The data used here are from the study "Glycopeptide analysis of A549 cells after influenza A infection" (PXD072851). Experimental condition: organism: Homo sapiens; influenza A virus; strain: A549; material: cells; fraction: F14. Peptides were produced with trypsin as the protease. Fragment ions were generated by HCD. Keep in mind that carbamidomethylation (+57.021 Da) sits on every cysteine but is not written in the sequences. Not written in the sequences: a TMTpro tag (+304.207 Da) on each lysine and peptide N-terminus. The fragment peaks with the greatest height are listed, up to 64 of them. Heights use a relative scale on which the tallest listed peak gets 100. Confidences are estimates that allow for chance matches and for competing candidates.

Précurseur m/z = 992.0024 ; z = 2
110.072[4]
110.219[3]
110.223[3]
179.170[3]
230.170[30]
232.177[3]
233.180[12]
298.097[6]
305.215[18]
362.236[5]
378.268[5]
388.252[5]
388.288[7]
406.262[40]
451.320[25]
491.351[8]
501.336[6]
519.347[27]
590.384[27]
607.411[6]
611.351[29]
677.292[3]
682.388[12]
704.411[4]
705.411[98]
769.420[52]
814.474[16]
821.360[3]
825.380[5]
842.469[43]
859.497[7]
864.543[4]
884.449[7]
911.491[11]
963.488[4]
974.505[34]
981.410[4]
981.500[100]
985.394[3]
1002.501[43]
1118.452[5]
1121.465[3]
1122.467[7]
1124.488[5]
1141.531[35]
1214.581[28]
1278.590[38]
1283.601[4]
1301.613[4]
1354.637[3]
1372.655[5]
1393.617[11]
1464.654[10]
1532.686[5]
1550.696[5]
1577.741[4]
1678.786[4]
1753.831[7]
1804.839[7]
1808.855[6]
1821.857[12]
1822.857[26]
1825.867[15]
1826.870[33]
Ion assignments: 451.320 -> y1; 611.351 -> y2; 682.388 -> y3; 769.420 -> y4; 884.449 -> y5; 981.500 -> y6; 1141.531 -> y7; 1278.590 -> y8; 1393.617 -> y9; 1464.654 -> y10; 1577.741 -> y11; 406.262 -> b1; 519.347 -> b2; 590.384 -> b3; 705.411 -> b4; 842.469 -> b5; 1002.501 -> b6; 1214.581 -> b8; 1301.613 -> b9; 1372.655 -> b10; 1532.686 -> b11; 963.488 -> y6-H2O; 501.336 -> b2-H2O; 1283.601 -> b9-H2O; 1354.637 -> b10-H2O; 378.268 -> a1; 491.351 -> a2; 814.474 -> a5; 974.505 -> a6; 298.097 -> int HC; 110.072 -> imm. H; 305.215 -> cleaved tag
Best candidate: TIADHCPDSACK
Probability: 99%
Modified residues: only the fixed ones | Elemental formula: C70[13C]14H137N19[15N]4O27S2 | Share of listed intensity explained: 74% | Cleavages seen: 11 of 11 | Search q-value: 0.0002 | Protein's organism: Homo sapiens | Order not fixed by the main ion series: none